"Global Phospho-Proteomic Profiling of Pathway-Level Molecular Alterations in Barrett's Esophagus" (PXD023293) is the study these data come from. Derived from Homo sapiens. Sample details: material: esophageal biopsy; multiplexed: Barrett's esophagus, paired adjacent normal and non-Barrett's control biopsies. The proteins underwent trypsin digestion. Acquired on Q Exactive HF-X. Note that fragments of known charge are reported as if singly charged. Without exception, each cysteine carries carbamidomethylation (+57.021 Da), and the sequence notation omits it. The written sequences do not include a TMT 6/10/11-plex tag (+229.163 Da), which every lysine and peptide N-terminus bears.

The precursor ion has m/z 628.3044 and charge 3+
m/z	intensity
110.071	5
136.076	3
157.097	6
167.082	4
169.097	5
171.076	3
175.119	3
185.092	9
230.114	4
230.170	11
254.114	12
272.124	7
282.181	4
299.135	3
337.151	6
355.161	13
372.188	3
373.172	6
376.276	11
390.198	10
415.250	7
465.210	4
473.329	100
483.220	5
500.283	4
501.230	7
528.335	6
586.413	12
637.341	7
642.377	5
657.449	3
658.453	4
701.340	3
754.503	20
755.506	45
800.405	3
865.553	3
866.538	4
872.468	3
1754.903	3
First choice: NAINTEM[+15.9949]YHEIM[+15.9949]R
Confidence in the match: 90%
Modified residues: oxidation on M7 and oxidation on M12 | Calculated monoisotopic mass: 1881.8916 Da | Precursor error: -0.1 ppm | Share of listed intensity explained: 16% | Cleavages seen: 6 of 12 | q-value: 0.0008 | Source protein: Enoyl-CoA delta isomerase 2 (ECI2, O75521) | Residues: 162-174 | Organism: Homo sapiens | Residues whose order the peaks leave open: N1-A2, T5-E6, M7-Y8, H9-M12
Marked peaks:
immonium H 110.071
immonium Y 136.076
y1 175.119
whole tag 230.170
b2 415.250
y4-CH4SO 500.283
b3 528.335
y5-CH4SO 637.341
b4 642.377
y5 701.340
y6-CH4SO 800.405
b6 872.468